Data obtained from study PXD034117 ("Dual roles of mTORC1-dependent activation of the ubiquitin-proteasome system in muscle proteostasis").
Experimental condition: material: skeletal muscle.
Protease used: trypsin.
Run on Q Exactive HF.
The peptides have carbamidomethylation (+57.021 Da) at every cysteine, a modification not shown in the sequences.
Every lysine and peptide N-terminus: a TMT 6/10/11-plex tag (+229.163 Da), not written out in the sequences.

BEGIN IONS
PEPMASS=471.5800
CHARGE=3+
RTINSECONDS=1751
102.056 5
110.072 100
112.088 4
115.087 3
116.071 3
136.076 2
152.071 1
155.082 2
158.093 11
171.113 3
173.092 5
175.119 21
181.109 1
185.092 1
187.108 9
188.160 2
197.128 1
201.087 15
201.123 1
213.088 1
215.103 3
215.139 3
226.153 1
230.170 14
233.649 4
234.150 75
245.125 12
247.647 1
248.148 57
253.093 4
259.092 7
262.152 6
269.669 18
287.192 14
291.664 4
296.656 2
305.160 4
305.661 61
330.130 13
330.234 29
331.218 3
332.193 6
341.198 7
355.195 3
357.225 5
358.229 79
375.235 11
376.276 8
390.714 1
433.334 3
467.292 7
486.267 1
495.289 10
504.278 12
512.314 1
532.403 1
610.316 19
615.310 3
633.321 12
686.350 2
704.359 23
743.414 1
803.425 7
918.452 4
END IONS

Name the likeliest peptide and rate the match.
* GAHDVAEELSR: probable, 90%

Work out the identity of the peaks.
110.072 imm(H)
358.229 b2
305.661 b4^2
248.148 b3^2
330.234 a2
704.359 y6
175.119 y1
610.316 b4
201.087 internal-AE
287.192 b1
230.170 intact tag
330.130 internal-AEE
245.125 y2-NH3
633.321 y5
504.278 y4
158.093 y1-NH3
375.235 y3
495.289 b3
187.108 internal-DV-CO
467.292 a3
803.425 y7
259.092 internal-EE
262.152 y2
173.092 internal-AE-CO
102.056 imm(E)
357.225 y3-H2O
918.452 y8
253.093 internal-HD
112.088 imm(R-NH3)
355.195 b5^2
615.310 y5-H2O
215.103 internal-DV
171.113 internal-VA
296.656 b4-H2O^2
686.350 y6-H2O
390.714 b6^2
486.267 y4-H2O
201.123 internal-LS

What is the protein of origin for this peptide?
Beta-taxilin (Txlnb, Q8VBT1), residues 54 to 64 (shared; other genes: 1).

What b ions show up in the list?
b1, b2, b3, b4, b5 and b6.

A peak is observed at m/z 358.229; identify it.
The peak at m/z 358.229 is assigned to b2, which represents the first 2 residues (GA), charge 1+.